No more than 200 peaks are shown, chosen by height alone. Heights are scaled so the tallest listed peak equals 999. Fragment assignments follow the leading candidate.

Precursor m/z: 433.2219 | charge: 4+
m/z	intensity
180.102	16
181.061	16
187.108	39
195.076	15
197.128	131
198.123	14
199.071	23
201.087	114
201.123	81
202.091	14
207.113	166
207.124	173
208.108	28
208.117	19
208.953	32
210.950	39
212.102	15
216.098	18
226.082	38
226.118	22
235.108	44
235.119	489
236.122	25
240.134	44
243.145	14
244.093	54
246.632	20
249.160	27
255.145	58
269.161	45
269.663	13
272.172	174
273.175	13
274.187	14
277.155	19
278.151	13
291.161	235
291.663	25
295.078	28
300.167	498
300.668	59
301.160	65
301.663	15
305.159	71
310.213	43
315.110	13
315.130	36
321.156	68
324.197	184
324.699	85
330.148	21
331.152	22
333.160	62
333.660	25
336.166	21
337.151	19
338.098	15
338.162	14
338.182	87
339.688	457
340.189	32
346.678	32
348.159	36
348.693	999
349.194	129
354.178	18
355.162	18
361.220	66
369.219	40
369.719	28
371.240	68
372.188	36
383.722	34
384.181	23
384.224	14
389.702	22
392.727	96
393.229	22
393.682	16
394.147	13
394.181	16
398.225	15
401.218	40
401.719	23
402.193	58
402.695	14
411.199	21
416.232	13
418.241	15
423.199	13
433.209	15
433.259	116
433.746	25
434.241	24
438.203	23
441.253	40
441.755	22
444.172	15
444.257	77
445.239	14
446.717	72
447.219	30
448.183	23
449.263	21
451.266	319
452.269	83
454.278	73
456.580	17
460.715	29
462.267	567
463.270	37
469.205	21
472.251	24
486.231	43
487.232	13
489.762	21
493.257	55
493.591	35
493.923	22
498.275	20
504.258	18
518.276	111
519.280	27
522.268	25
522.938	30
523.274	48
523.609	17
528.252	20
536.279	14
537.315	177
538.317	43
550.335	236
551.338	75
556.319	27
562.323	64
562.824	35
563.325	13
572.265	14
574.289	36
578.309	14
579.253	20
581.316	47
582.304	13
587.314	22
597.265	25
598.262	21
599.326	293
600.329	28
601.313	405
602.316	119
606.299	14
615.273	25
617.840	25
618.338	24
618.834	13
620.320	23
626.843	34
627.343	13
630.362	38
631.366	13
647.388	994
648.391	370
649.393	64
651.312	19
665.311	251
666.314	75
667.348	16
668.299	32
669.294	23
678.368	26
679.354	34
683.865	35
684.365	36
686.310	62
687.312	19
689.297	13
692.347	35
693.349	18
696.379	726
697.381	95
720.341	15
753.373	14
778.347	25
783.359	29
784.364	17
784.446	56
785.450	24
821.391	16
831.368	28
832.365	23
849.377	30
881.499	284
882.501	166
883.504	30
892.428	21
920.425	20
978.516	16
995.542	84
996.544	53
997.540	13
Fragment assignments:
  338.182 y2
  451.266 y3
  550.335 y4
  647.388 y5
  324.197 y5^2
  784.446 y6
  392.727 y6^2
  881.499 y7
  441.253 y7^2
  995.542 y8
  498.275 y8^2
  562.323 y9^2
  626.843 y10^2
  683.865 y11^2
  522.938 y13^3
  235.108 b2
  849.377 b7
  321.156 y2-NH3
  433.259 y3-H2O
  630.362 y5-NH3
  978.516 y8-NH3
  489.762 y8-NH3^2
  617.840 y10-H2O^2
  831.368 b7-H2O
  207.113 a2
  310.213 PVI internal
  315.130 AEN internal
  354.178 NEK-H2O internal
  372.188 NEK internal
  444.172 AENE internal
  486.231 NEKN internal
  208.117 a2 13C
  324.699 y5^2 13C
  393.229 y6^2 13C
  441.755 y7^2 13C
  452.269 y3 13C
  487.232 NEKN internal 13C
  523.274 y13^3 13C
  523.609 y13^3 13C2
  551.338 y4 13C
  562.824 y9^2 13C
  563.325 y9^2 13C2
  618.338 y10-H2O^2 13C
  618.834 y10-H2O^2 13C2
  627.343 y10^2 13C
  631.366 y5-NH3 13C
  648.391 y5 13C
  649.393 y5 13C2
  684.365 y11^2 13C
  785.450 y6 13C
  832.365 b7-H2O 13C
  882.501 y7 13C
  883.504 y7 13C2
  996.544 y8 13C
  997.540 y8 13C2
Sequence: YAENEKNPHPVIYR (confident)
PTMs: none
Monoisotopic mass: 1728.8584 Da
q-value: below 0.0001
Protein match: Ribonuclease R (rnr, Q8KF23)
Residues: 462-475
Organism: Chlorobaculum tepidum
Observed mass: 1728.858 Da
Another precursor seems to contribute: SIM[Oxidation]M[Oxidation]VPR/2 at m/z 433.22, with b2 201.123, y2 272.172, b3 348.159, y3 371.240, y4 518.276, y5 665.311

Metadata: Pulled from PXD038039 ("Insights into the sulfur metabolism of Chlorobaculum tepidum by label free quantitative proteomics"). In terms of species, the sample is from Chlorobaculum tepidum TLS. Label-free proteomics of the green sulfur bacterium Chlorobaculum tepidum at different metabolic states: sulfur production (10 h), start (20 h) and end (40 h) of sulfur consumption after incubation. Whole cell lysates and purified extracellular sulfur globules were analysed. The sample: material: whole cell lysate; time: 40 hours post incubation. The proteins were cleaved with trypsin. These are HCD spectra.